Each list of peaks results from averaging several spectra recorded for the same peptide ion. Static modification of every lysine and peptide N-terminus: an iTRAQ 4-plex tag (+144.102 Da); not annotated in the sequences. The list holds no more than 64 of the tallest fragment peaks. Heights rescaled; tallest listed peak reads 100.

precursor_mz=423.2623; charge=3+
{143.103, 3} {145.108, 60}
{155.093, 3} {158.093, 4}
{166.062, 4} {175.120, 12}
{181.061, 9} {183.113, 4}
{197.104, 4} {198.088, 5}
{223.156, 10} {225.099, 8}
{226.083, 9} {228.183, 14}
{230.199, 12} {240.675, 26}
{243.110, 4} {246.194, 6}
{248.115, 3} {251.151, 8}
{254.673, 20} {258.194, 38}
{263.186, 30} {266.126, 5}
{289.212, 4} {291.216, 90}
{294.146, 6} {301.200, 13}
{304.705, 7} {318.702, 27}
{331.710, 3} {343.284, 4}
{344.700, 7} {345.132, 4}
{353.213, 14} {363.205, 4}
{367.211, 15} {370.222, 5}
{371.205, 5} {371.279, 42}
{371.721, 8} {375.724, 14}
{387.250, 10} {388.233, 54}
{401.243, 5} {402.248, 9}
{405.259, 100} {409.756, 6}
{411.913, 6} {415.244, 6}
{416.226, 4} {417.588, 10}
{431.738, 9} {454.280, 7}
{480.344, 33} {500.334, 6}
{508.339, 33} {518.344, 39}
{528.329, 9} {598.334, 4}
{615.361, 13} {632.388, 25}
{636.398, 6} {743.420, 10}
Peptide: IIHQNINK (prob. 99%)
Molecular formula: C51[13C]6H98N16[15N]2O14; Theoretical neutral mass: 1266.7652 Da; Intensity explained: 70%
Marked peaks:
405.259: y2
291.216: y1
145.108: whole tag
388.233: y2-NH3
371.279: b2
518.344: y3
258.194: b1
508.339: b3
480.344: a3
318.702: b4++
632.388: y4
254.673: b3++
367.211: b5-NH3++
375.724: b5++
615.361: y4-NH3
230.199: a1
417.588: p-NH3+++
743.420: y5-NH3
223.156: int. IH-CO
387.250: y2-H2O
251.151: int. IH
500.334: y3-H2O
636.398: b4
266.126: int. HQ
243.110: int. QN
343.284: a2

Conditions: This sample is of Plasmodium falciparum origin. Fragment ions were generated by HCD.